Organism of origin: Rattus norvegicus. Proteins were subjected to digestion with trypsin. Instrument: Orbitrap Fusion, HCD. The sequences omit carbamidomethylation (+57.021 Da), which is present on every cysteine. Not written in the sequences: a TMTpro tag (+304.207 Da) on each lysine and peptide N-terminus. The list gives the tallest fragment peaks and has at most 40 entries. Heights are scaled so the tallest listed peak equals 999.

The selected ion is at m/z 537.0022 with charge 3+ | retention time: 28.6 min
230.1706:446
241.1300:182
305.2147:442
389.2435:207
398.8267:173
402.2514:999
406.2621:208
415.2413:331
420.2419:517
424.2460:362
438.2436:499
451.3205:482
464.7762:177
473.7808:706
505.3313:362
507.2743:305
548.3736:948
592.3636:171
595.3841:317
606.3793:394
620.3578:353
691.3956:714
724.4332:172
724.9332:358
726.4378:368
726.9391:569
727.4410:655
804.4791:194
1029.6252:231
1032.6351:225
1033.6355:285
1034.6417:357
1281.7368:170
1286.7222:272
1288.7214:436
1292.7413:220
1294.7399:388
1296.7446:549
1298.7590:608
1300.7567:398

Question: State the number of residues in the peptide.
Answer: Length: 9 residues.

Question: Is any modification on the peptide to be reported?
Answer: No, nothing to report.

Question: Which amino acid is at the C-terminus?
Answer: Lysine, K.

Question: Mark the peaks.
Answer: 451.3205 = y1, 548.3736 = y2, 595.3841 = y8(2+), 420.2419 = b1, 507.2743 = b2, 620.3578 = b3, 691.3956 = b4, 804.4791 = b5, 592.3636 = a3, 305.2147 = cleaved tag

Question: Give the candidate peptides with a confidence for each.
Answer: DSLALTRPK, high, 99%